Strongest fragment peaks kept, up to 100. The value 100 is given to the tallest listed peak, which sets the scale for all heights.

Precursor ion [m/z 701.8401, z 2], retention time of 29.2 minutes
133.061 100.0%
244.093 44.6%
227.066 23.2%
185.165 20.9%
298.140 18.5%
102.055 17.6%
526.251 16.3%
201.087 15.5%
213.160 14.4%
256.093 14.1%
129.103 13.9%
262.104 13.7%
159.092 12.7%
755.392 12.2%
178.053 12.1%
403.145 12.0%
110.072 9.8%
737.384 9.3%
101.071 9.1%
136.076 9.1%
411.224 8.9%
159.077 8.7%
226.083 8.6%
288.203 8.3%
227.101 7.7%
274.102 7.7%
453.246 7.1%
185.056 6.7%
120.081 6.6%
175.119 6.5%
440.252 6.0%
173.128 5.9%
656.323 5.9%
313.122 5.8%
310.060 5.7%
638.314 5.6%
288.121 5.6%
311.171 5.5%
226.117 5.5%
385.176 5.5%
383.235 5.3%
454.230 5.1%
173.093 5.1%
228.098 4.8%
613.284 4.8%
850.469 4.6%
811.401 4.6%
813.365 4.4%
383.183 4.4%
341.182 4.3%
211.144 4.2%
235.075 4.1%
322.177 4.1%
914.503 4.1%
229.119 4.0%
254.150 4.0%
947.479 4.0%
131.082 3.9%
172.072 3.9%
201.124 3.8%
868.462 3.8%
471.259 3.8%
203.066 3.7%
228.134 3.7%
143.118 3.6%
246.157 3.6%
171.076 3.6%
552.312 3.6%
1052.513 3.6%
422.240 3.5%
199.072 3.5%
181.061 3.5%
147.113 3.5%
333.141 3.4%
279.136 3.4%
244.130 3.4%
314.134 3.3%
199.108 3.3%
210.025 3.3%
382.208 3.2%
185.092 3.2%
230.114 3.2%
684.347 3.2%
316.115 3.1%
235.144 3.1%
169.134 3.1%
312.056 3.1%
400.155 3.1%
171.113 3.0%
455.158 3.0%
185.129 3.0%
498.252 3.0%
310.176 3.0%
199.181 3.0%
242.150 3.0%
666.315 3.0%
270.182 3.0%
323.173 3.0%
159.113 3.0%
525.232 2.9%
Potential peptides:
1. VLGTSPEAIDSAEN: confident, 99%
Monoisotopic mass: 1401.6624 Da
Precursor error: +2.3 ppm
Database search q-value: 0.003
Fragment annotation: 102.055: imm(E); 133.061: y1; 185.165: a2; 213.160: b2; 244.093: y2-H2O; 256.093: internal-DSA-H2O; 262.104: y2; 270.182: b3; 274.102: internal-DSA; 288.121: internal-SAE; 298.140: internal-PEA; 314.134: internal-SPE; 316.115: y3-NH3; 333.141: y3; 403.145: y4-NH3; 411.224: internal-PEAI; 440.252: b5-H2O; 526.251: internal-PEAID; 613.284: internal-PEAIDS; 737.384: b8-H2O; 755.392: b8; 850.469: b9-H2O

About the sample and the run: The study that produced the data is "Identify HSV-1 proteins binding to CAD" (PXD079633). The sample was prepared from Homo sapiens. Experimental condition: strain: HEK293T; material: cell lysate; genotype: overexpression of Flag-tagged CAD; treatment: HSV-1 infection. The protease here was trypsin. Fragment spectra were generated by HCD and measured on Q Exactive.